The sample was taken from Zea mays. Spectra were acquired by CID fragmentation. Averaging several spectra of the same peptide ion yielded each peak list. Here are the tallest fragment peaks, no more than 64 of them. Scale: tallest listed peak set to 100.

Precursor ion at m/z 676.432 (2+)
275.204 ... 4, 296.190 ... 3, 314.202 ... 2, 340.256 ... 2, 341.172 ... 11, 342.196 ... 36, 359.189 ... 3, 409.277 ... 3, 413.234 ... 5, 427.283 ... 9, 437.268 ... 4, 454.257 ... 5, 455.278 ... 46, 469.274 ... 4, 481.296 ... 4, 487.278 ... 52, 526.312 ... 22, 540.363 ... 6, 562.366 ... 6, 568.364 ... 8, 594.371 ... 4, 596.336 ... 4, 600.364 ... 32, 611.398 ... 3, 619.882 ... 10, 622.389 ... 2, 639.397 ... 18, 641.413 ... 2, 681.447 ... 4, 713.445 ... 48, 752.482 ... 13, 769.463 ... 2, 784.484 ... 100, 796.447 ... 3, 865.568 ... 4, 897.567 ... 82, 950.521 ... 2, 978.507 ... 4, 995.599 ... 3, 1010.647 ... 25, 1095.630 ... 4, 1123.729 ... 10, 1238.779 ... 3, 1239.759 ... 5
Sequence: IDLLLAILPDKK
Confidence: 0.99
Modified residues: none; Elemental formula: C64H114N14O17; Intensity explained: 87%; Bonds covered: 9 of 11; Order not fixed by the main ion series: P9-D10
Ions assigned:
275.204 y2
487.278 y4
600.364 y5
713.445 y6
784.484 y7
897.567 y8
1010.647 y9
1123.729 y10
562.366 y10++
619.882 y11++
342.196 b3
455.278 b4
568.364 b5
639.397 b6
752.482 b7
865.568 b8
469.274 y4-H2O
437.268 b4-H2O
594.371 b11-H2O++
314.202 a3
427.283 a4
540.363 a5
611.398 a6
340.256 int LLL
341.172 int PDK
454.257 int LPDK